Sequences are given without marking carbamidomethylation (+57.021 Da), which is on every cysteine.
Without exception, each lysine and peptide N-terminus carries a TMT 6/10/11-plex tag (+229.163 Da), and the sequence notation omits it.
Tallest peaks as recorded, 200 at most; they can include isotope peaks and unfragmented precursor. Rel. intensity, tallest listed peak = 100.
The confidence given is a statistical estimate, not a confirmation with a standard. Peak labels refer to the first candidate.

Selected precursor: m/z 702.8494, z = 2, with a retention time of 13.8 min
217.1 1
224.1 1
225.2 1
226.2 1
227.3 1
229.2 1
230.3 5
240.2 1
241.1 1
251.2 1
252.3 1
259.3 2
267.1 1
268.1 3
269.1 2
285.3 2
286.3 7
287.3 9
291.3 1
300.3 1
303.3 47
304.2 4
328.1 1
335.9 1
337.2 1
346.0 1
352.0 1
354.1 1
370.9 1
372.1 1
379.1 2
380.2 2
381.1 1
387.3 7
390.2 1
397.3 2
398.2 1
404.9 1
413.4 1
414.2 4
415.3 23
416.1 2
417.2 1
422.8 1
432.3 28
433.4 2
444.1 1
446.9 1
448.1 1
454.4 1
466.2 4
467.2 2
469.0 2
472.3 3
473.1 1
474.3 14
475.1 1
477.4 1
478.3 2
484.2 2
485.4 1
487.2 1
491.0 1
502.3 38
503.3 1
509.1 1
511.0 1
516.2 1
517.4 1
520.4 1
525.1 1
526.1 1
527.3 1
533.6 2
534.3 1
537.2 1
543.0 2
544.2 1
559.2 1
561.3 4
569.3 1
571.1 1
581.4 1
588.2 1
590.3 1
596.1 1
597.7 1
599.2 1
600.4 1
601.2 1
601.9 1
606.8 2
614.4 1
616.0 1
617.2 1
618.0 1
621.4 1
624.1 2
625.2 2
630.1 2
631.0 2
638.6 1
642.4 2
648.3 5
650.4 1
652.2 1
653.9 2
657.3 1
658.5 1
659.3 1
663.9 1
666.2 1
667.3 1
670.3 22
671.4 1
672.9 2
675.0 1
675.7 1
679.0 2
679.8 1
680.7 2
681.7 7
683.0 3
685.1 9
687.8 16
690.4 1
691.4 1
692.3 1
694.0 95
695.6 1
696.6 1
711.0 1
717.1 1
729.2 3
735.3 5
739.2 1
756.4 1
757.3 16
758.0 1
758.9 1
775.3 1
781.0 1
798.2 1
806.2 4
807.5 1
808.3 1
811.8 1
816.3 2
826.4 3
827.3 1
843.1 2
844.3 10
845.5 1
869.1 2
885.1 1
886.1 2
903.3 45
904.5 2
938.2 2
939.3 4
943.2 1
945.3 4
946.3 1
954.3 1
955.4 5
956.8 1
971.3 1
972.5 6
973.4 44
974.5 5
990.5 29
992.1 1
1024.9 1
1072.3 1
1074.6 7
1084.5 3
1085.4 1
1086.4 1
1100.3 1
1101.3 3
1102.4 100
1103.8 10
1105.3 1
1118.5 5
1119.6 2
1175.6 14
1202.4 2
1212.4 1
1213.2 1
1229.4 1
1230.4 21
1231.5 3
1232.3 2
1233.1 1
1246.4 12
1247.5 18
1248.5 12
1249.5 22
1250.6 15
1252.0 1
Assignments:
- a1, 259.3
- b1, 287.3
- y2, 303.3
- a2, 387.3
- y3-H2O, 414.2
- b2, 415.3
- b2 M+1, 416.1
- y3, 432.3
- y3 M+1, 433.4
- a3, 474.3
- b3, 502.3
- b3 M+1, 503.3
- y4, 561.3
- a5, 642.4
- y5, 648.3
- b5, 670.3
- b5 M+1, 671.4
- precursor-H2O++, 694.0
- y6, 735.3
- b6, 757.3
- y7, 806.2
- b7-H2O, 826.4
- b7-H2O M+1, 827.3
- b7, 844.3
- b7 M+1, 845.5
- y8, 903.3
- b8-H2O, 955.4
- b8, 973.4
- b8 M+1, 974.5
- y9, 990.5
- b9-H2O, 1084.5
- b9-H2O M+1, 1085.4
- y10-NH3, 1101.3
- b9, 1102.4
- y10, 1118.5
- y10 M+1, 1119.6
- b10, 1230.4
- b10 M+1, 1231.5
Ranked matches:
* GQSPASSEEQR (0.99)
Modifications: only the fixed ones; Molecular formula: C53[13C]4H94N17[15N]O23; Calculated monoisotopic mass: 1403.6844 Da; Precursor error: -0.1 ppm; Matched intensity: 66%; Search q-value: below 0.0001; Protein: DNA-directed RNA polymerase II subunit GRINL1A (Polr2m, Q6P6I6); Protein positions: 266-276; Taxon: Mus musculus; Observed mass: 1403.684 Da

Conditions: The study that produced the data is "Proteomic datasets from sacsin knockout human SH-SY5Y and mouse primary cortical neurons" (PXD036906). Sample origin: Mus musculus. For digestion, trypsin was used. The fragments were produced by CID. Fragment m/z values are accurate only to about 0.5.